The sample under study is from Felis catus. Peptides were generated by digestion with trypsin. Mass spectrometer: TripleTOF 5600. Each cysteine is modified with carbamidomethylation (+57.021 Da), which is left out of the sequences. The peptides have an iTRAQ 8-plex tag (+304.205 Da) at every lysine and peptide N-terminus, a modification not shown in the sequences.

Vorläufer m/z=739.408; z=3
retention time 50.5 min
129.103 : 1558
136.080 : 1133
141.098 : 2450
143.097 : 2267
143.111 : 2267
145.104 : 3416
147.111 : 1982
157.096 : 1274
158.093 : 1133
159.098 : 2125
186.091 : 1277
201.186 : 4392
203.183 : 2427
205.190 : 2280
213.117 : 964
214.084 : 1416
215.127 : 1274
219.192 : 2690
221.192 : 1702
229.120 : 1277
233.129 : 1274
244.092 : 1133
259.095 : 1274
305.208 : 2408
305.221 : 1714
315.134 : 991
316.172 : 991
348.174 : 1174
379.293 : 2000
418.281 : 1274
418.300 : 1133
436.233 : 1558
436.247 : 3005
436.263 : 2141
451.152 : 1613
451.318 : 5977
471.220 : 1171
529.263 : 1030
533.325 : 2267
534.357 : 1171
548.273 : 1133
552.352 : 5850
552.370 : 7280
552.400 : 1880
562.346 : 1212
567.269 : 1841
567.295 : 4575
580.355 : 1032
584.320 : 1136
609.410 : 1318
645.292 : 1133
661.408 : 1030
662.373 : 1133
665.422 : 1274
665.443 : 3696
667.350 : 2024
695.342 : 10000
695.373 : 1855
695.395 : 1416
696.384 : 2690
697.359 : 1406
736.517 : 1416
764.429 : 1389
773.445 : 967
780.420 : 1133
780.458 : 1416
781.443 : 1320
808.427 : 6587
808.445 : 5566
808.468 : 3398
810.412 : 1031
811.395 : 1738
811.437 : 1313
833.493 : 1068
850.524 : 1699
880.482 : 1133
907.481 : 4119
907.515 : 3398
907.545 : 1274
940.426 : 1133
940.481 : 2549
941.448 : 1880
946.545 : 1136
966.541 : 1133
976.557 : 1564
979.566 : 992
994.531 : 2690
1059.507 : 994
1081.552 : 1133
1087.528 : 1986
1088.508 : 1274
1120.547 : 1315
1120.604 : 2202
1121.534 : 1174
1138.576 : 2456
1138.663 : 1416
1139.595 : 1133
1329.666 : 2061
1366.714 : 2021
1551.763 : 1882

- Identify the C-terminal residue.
  It is lysine (K).

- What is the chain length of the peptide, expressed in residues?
  The peptide has 15 residues.

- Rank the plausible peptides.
  1. MMQLVSSGVENALTK	99%

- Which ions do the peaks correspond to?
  {"305.21": "intact tag", "436.25": "b1", "451.32": "y1", "534.36": "y2-H2O", "552.37": "y2", "567.30": "b2", "665.44": "y3", "667.35": "a3", "695.34": "b3", "696.38": "y11-NH3++", "808.45": "b4", "833.49": "y5-NH3", "850.52": "y5", "907.52": "b5", "966.54": "a6", "979.57": "y6", "994.53": "b6", "1081.55": "b7", "1138.58": "b8", "1366.71": "b10", "1551.76": "b12"}